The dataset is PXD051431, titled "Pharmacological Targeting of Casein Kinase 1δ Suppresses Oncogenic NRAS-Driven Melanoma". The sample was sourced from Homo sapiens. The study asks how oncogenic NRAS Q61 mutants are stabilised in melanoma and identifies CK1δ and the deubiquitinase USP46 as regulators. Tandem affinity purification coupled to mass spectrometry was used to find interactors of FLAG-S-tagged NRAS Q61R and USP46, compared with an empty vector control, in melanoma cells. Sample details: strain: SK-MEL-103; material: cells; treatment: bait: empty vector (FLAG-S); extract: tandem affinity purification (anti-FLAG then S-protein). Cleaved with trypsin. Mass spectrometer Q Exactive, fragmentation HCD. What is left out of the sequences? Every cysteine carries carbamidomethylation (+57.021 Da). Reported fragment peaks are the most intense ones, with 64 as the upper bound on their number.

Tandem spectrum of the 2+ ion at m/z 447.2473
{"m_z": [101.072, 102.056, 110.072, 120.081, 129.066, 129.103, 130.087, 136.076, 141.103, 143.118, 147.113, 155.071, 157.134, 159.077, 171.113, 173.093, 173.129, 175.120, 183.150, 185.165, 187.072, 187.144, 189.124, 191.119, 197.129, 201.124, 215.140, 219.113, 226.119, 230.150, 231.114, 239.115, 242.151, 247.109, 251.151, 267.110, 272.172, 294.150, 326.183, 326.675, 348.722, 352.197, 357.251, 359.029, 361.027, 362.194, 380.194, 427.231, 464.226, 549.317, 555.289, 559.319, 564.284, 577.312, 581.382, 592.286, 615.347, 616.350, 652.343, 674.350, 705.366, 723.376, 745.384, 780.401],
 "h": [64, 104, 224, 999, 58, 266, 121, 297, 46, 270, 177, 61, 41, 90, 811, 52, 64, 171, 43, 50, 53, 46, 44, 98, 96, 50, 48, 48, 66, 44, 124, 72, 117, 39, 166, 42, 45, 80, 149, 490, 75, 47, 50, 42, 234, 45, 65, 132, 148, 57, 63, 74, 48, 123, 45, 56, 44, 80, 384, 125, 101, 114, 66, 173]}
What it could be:
1. LGAPQTHLG (confidence 0.99)
Elemental formula: C39H64N12O12
Theoretical neutral mass: 892.4767 Da
Precursor error: +3.8 ppm
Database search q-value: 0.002
Observed mass: 892.480 Da
Cleavage: one end was not made by the enzyme
Order taken from the database: L8-G9
Assigned peaks:
* 189.124 = y2
* 326.183 = y3
* 427.231 = y4
* 555.289 = y5
* 652.343 = y6
* 326.675 = y6++
* 723.376 = y7
* 362.194 = y7++
* 780.401 = y8
* 171.113 = b2
* 242.151 = b3
* 705.366 = b7
* 143.118 = a2
* 226.119 = int. GAP
* 352.197 = int. THL
* 464.226 = int. PQTH
* 577.312 = int. PQTHL
* 101.072 = immonium Q
* 110.072 = immonium H